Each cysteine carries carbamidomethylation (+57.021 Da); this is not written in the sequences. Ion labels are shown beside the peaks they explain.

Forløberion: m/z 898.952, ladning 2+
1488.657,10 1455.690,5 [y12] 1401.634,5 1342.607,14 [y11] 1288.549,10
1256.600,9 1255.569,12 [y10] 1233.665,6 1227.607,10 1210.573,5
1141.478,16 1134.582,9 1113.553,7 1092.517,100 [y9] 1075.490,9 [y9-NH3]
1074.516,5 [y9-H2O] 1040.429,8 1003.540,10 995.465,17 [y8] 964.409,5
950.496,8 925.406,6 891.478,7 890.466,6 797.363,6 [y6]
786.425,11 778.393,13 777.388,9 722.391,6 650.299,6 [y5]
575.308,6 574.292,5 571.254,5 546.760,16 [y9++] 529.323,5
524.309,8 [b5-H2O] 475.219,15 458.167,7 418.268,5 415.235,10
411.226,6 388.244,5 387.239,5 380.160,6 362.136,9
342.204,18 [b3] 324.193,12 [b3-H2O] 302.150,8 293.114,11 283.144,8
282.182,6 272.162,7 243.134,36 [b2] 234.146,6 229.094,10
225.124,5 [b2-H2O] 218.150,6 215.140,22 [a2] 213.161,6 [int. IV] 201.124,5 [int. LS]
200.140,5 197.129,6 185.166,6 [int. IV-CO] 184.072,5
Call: EIVLSYPPTFTNCQK
How sure: very strong
Chemical formula: C81H125N19O25S
Backbone bonds with an ion: 8 of 14
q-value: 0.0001
Order not shown by the fragments: E1-I2, P8-T9, T11-K15

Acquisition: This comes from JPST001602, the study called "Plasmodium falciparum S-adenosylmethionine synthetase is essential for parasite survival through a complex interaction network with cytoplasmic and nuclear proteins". Conditions of this sample: organism: Plasmodium falciparum; strain: NF54; extract: streptavidin pull-down of biotinylated proteins; method: nanoLC-MS/MS Orbitrap Exploris 480 DDA positive mode. The protein sample was treated with trypsin for digestion. How were the ions fragmented? By HCD.